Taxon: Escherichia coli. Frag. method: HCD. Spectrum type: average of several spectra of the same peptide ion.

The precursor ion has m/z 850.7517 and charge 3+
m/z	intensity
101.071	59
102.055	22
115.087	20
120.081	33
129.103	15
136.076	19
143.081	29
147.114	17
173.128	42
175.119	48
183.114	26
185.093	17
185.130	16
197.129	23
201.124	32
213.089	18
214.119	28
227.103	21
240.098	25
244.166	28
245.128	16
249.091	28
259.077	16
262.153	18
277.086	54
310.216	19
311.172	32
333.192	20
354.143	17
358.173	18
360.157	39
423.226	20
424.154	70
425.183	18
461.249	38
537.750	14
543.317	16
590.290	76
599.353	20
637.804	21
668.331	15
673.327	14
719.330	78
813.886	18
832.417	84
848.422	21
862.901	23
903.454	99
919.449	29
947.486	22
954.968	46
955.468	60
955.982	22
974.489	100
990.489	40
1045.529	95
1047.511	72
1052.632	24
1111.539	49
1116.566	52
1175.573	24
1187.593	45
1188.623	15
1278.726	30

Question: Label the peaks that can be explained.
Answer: 175.119 (y1), 262.153 (y2), 333.192 (y3), 461.249 (y4), 590.290 (y5), 719.330 (y6), 832.417 (y7), 903.454 (y8), 974.489 (y9), 1045.529 (y10), 1116.566 (y11), 1187.593 (y12), 862.901 (y17++), 919.449 (y18++), 954.968 (y19++), 990.489 (y20++), 1047.511 (y21++), 1111.539 (y22++), 1175.573 (y23++), 201.124 (b2), 245.128 (y2-NH3), 183.114 (b2-H2O), 311.172 (b3-H2O), 173.128 (a2), 115.087 (int(AA-CO)), 143.081 (int(AA)), 185.130 (int(AL)), 214.119 (int(AAA)), 358.173 (int(TQQ)), 101.071 (imm. Q), 102.055 (imm. E), 955.468 (y19++ 13C), 955.982 (y19++ 13C2)

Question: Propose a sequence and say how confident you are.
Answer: VTQQNAALVEESAAAAAALEEQASR plus a sodium ion in place of a proton (+21.982 Da), site not determined
Confidence in the match: 99%

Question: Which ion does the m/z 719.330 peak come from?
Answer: m/z 719.330 is due to y6, that is, the last 6 residues (EEQASR), charge 1+.

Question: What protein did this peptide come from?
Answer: Methyl-accepting chemotaxis protein I (tsr, P02942), residues 483 to 507.

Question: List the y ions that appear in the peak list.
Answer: y1, y2, y3, y4, y5, y6, y7, y8, y9, y10, y11, y12, y17, y18, y19, y20, y21, y22 and y23.

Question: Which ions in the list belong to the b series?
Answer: b2.